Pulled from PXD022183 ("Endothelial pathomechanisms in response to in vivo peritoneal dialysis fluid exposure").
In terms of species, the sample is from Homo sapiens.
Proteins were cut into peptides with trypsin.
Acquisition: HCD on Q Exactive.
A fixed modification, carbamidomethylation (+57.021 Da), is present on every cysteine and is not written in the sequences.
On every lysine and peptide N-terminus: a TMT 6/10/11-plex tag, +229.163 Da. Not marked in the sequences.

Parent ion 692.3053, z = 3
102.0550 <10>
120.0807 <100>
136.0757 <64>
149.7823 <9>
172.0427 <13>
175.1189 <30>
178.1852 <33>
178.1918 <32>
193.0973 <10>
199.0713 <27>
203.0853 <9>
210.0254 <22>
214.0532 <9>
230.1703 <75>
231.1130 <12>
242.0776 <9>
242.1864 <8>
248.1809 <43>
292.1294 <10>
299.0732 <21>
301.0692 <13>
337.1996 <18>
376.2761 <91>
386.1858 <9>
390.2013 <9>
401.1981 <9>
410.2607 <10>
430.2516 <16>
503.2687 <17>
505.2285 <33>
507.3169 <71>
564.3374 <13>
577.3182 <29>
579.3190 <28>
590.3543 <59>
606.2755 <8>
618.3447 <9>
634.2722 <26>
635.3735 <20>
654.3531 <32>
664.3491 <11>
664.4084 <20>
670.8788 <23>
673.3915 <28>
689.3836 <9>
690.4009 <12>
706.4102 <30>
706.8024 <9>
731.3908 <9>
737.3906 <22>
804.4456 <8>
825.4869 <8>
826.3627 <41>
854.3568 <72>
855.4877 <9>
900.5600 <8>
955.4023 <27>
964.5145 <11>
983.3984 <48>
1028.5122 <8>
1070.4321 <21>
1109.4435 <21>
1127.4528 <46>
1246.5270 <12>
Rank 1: CDEGYESGFM(+15.99)M(+15.99)MK (very high)
Molecular formula: C81[13C]8H137N17[15N]2O29S4; Calculated mass: 2073.8922 Da; Mass error: +0.9 ppm; Explained intensity: 57%; Bond coverage: 11 of 12; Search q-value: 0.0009; Protein: Fibrillin-1 (FBN1, P35555); Residues: 1097-1109; Measured neutral mass: 2073.894 Da; Stretches of unproven order: G4-Y5
Labelled peaks: y1 +K = 376.2761; y2 +M = 507.3169; y3 +M(+15.99) = 654.3531; y4++ +M(+15.99) = 401.1981; b1 +C = 390.2013; b2 +D = 505.2285; b3 +E = 634.2722; b5 +GY = 854.3568; b6 +E = 983.3984; b7 +S = 1070.4321; b8 +G = 1127.4528; y3-CH4SO = 590.3543; y4-CH4SO = 737.3906; y7-CH4SO = 1028.5122; b8-H2O = 1109.4435; a3 = 606.2755; a5 = 826.3627; a6 = 955.4023; int(SGF) = 292.1294; E immonium = 102.0550; F immonium = 120.0807; Y immonium = 136.0757; intact tag = 230.1703